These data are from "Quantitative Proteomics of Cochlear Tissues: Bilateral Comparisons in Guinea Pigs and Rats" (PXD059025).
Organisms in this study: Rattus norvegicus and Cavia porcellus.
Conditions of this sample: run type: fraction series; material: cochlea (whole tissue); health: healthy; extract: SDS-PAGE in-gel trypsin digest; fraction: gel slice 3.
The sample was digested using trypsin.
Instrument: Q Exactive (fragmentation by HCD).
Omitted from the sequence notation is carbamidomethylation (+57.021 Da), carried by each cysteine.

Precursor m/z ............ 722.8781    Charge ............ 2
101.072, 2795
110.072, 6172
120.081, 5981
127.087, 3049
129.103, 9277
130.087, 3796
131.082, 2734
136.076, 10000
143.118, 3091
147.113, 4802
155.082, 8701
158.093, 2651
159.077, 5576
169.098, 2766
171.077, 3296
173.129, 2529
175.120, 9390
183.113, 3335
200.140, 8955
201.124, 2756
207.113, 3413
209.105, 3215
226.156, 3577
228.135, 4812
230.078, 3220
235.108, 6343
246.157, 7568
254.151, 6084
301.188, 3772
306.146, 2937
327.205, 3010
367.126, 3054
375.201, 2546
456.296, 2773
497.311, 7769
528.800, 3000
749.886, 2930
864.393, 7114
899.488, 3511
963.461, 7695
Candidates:
  SAADSISESVPVGPK at M+1 | high
Modified residues: none
Matched intensity: 24%
Bond coverage: 5 of 14
Marked peaks:
ion	m/z
y1-H2O	129.103
y1-NH3	130.087
a2	131.082
y1	147.113
b2	159.077
y2-H2O	226.156
y3	301.188
y5	497.311
y9	899.488